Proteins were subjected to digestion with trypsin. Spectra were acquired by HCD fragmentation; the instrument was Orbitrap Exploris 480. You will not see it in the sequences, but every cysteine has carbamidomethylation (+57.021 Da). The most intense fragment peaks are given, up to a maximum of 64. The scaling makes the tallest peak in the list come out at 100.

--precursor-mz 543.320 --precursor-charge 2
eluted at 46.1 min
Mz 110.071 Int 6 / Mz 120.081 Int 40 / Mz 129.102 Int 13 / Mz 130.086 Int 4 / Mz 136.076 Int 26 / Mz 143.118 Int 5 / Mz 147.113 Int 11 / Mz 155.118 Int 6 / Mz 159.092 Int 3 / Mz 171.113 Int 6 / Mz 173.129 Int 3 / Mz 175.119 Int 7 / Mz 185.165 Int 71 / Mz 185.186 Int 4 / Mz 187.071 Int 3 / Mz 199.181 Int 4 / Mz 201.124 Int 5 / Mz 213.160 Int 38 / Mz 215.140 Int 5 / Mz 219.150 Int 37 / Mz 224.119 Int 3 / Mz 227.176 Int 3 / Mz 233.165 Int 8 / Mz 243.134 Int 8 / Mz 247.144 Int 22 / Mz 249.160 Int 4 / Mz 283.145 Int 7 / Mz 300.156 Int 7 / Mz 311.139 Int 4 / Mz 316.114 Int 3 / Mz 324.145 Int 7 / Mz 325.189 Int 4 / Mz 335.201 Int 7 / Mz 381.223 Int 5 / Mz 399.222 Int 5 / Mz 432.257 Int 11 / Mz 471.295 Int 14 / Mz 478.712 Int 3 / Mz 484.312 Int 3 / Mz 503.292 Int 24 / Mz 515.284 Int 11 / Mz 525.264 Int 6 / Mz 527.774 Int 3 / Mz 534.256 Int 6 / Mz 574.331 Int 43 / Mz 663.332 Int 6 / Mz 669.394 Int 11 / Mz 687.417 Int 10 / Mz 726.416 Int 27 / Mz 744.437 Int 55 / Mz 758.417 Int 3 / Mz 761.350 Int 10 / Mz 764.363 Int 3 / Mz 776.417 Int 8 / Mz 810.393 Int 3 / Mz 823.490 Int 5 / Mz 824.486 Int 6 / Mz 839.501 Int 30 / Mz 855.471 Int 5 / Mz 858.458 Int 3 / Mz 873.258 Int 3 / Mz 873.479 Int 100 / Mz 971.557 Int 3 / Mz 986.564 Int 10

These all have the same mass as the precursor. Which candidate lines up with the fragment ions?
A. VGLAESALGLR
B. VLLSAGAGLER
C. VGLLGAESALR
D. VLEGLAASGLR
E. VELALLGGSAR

D, which is VLEGLAASGLR. Matched b and y ions per candidate: 2 for A, 6 for B, 2 for C, 10 for D and 4 for E.

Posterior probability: 0.99
Explained peaks: y9 (873.479), a2 (185.165), y8 (744.437), y6 (574.331), b2 (213.160), y5 (503.292), y4 (432.257), y10 (986.564), y7 (687.417), LE internal (243.134), LEG internal (300.156), y1 (175.119), GL internal (171.113), GL-CO internal (143.118), y9-H2O (855.471), LE-CO internal (215.140), b4 (399.222), EG internal (187.071)